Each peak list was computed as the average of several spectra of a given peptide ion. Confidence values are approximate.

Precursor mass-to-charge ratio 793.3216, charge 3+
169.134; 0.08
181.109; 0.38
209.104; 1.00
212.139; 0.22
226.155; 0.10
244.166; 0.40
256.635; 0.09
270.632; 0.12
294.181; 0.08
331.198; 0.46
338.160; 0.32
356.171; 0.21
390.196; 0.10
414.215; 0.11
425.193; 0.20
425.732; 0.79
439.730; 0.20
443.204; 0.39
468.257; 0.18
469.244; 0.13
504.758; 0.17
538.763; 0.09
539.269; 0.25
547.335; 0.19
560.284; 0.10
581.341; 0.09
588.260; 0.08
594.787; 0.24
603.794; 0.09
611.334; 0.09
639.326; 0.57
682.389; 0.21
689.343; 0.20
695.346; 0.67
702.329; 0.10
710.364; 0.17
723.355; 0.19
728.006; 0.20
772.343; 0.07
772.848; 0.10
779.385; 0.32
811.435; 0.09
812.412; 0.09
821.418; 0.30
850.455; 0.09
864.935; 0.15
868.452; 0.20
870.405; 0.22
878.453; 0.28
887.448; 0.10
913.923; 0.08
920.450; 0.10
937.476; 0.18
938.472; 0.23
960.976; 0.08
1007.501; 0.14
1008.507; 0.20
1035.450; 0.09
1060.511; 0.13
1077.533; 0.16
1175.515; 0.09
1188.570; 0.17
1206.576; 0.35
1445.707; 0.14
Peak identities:
244.166 y2
331.198 y3
468.257 y4
581.341 y5
682.389 y6
811.435 y7
868.452 y8
1035.450 y9
209.104 b2
356.171 b3
443.204 b4
270.632 b5^2
639.326 b6
710.364 b7
226.155 y2-H2O
937.476 y9-H3PO4
469.244 y9-H3PO4^2
1008.507 y10-H3PO4
504.758 y10-H3PO4^2
1175.515 y11-H3PO4
588.260 y11-H3PO4^2
338.160 b3-H2O
425.193 b4-H2O
779.385 b8-H3PO4
390.196 b8-H3PO4^2
878.453 b9-H3PO4
439.730 b9-H3PO4^2
1007.501 b10-H3PO4
181.109 a2
611.334 a6
Candidate: HAFSPVAS[Phospho]VES[Phospho]AS[Phospho]GETLHSPK (0.99)
Elemental formula: C93H147N26O41P3
Theoretical neutral mass: 2376.9430 Da
Bond coverage: 14 of 20
Taxon: Mus musculus

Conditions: The sample originates from Mus musculus. The experiment used HCD for fragmentation.